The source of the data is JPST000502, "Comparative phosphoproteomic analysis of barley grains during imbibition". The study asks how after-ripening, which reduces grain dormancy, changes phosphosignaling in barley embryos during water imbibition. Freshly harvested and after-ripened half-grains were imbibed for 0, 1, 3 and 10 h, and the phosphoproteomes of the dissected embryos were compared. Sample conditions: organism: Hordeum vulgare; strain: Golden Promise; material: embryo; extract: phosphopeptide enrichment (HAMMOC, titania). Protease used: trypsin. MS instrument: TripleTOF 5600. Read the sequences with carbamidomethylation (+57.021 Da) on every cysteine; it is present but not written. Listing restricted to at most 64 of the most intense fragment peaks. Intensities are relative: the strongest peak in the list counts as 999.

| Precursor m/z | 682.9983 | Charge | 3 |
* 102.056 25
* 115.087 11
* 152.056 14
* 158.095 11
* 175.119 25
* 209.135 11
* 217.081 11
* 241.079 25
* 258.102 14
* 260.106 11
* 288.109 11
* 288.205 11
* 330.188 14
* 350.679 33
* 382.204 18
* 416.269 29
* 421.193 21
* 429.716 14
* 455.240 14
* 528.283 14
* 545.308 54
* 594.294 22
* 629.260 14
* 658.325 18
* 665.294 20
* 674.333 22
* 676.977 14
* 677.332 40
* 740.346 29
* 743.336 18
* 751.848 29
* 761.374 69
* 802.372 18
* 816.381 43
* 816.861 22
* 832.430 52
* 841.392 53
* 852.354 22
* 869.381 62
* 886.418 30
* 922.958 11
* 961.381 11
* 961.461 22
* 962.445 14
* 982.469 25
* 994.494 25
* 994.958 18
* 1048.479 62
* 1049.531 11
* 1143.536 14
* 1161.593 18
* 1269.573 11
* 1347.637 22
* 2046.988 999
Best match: RNSRGEGEISEASEEQIR
Est. probability: 0.99
Formula: C80H135N29O34
Monoisotopic mass: 2045.9726 Da
Backbone bonds with an ion: 10 of 17
Order taken from the database: R1-E6, G7-E8, S13-E14
Annotated peaks:
2046.988,p
761.374,y_6
869.381,b_8-NH3
1048.479,y_9
545.308,y_4
832.430,y_7
816.381,b_15^2
677.332,p-NH3^3
350.679,b_6^2
886.418,b_8
416.269,y_3
740.346,b_7-NH3
751.848,b_14^2
982.469,b_9-NH3
102.056,imm(E)
175.119,y_1
674.333,y_12^2
1347.637,y_12
961.461,y_8
743.336,b_14-NH3^2
1161.593,y_10
330.188,a_3
528.283,y_4-NH3
1269.573,b_12-NH3
158.095,y_1-NH3
288.205,y_2